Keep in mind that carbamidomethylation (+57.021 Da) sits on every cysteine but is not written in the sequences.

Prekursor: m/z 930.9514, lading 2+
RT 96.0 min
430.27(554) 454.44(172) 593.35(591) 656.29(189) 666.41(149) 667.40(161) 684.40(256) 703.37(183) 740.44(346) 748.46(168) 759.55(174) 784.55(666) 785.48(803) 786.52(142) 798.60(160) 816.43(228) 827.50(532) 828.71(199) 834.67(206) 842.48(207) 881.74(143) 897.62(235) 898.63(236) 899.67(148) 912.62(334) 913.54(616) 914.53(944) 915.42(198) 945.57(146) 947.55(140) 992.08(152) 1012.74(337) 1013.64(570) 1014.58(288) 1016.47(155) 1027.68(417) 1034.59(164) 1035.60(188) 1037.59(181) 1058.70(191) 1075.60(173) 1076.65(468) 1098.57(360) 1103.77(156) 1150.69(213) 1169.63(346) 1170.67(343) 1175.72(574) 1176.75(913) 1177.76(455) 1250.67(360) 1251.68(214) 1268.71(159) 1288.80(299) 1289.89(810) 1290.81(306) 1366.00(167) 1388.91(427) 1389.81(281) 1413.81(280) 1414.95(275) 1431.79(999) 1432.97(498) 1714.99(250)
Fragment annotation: 430.27: y4; 740.44: y6; 827.50: y7; 914.53: y8; 1027.68: y9; 1098.57: y10; 1169.63: y11; 947.55: b10; 1034.59: b11; 1431.79: b14; 1714.99: b17; 816.43: b9-H2O; 1250.67: b13-H2O; 1413.81: b14-H2O; 593.35: y5 or b6; 1268.71: y12 or b13; 915.42: y8 13C; 1414.95: b14-H2O 13C; 1432.97: b14 13C
Proposed peptide: SMVSSTVAALSSFYPDAK, 99%
Formula: C82H129N19O28S | Precursor mass error: -5.0 ppm | Explained intensity: 36% | Protein match: Citrate synthase (gltA, Q1D6L0) | Position in protein: 136-153 | Protein's organism: Myxococcus xanthus | Neutral mass: 1859.888 Da

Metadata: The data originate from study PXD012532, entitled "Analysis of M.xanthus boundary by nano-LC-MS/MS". The sample is from Myxococcus xanthus DK 1622. Proteolytic enzyme: trypsin. The instrument in this experiment was LTQ Orbitrap Velos; ions were fragmented by CID. The fragment scans are low resolution (about ±0.5 m/z).